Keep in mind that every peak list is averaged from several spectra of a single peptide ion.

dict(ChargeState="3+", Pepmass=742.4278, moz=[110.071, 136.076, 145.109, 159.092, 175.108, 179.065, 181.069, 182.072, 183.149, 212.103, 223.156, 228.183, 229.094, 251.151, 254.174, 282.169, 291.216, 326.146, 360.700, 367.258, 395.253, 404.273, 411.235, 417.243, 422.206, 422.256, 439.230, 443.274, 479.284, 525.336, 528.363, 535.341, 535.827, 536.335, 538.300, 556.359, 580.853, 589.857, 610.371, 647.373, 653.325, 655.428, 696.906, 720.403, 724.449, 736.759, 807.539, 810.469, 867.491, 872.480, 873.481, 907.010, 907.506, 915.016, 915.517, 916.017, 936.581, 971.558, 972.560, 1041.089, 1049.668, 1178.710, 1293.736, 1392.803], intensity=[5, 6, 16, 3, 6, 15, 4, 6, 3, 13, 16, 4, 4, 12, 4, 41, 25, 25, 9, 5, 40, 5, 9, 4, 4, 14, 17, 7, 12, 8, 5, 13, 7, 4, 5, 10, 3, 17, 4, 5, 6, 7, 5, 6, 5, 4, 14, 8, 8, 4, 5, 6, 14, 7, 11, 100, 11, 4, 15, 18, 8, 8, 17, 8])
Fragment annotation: 916.017 y(13)(2+), 282.169 b(1), 395.253 b(2), 291.216 y(1), 326.146 internal-PNN, 1293.736 y(8), 439.230 internal-IPNN, 589.857 y(7)(2+), 145.109 tag ion, 972.560 y(14)(2+), 422.256 y(2), 807.539 y(4), 907.506 y(13)-NH3(2+), 212.103 internal-PN, 535.341 y(3), 915.517 b(7)-NH3, 936.581 y(5), 360.700 b(5)(2+), 1178.710 y(7), 1392.803 y(9), 867.491 y(12)(2+), 810.469 y(11)(2+), 525.336 y(6)(2+), 1049.668 y(6), 907.010 y(13)-H2O(2+), 653.325 internal-PNNLVD, 696.906 y(9)(2+), 538.300 internal-PNNLV, 404.273 y(4)(2+), 647.373 y(8)(2+), 110.071 immonium H, 367.258 a(2), 736.759 parent-NH3(3+), 254.174 a(1), 229.094 internal-NN, 536.335 y(3)+i, 417.243 b(6)(2+), 580.853 y(7)-H2O(2+)
Peptide candidates:
  (itraq4)-HIPNNLVDELEK(itraq4)LMK(itraq4): 0.99
Modified residues: an iTRAQ 4-plex tag on the N-terminus, an iTRAQ 4-plex tag on K12 and an iTRAQ 4-plex tag on K15; Calculated monoisotopic mass: 2224.2615 Da; Bonds covered: 14 of 14

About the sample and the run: Sample organism: Plasmodium falciparum. These are HCD spectra.